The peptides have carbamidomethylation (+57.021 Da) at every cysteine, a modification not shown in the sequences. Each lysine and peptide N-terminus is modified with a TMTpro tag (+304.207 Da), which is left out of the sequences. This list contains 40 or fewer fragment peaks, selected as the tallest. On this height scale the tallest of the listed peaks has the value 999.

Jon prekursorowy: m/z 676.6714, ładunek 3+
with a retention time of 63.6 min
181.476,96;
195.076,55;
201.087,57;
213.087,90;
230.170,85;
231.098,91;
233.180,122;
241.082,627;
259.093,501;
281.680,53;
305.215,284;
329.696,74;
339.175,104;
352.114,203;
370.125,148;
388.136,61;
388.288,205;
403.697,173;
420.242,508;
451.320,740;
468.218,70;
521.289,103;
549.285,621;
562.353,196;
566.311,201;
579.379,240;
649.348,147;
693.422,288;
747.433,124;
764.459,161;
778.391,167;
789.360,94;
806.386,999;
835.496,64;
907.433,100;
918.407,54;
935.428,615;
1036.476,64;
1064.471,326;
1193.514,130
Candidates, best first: {"DEQEEEEAANQK": "very strong, 99%"}
Modified residues: only the fixed ones
Monoisotopic mass: 2026.9940 Da
Ion assignments: 451.320: y1, 579.379: y2, 693.422: y3, 764.459: y4, 835.496: y5, 420.242: b1, 549.285: b2, 806.386: b4, 935.428: b5, 1064.471: b6, 1193.514: b7, 562.353: y2-17, 281.680: y2-17(2+), 747.433: y4-17, 789.360: b4-17, 918.407: b5-17, 521.289: a2, 649.348: a3, 778.391: a4, 907.433: a5, 1036.476: a6, 201.087: internal EA, 231.098: internal EE-28, 241.082: internal EE-18, 259.093: internal EE, 370.125: internal EEE-18, 388.136: internal EEE, 305.215: tag ion

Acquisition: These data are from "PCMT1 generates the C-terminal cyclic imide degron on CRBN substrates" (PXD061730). The study's record names Homo sapiens and Mus musculus. Conditions of this sample: run type: fraction series; material: hippocampus; tmt channels: wild type and Crbn knockout mice (4 each); fraction: 7. Cleavage enzyme: trypsin. Spectra were acquired by HCD fragmentation; the instrument was Orbitrap Eclipse.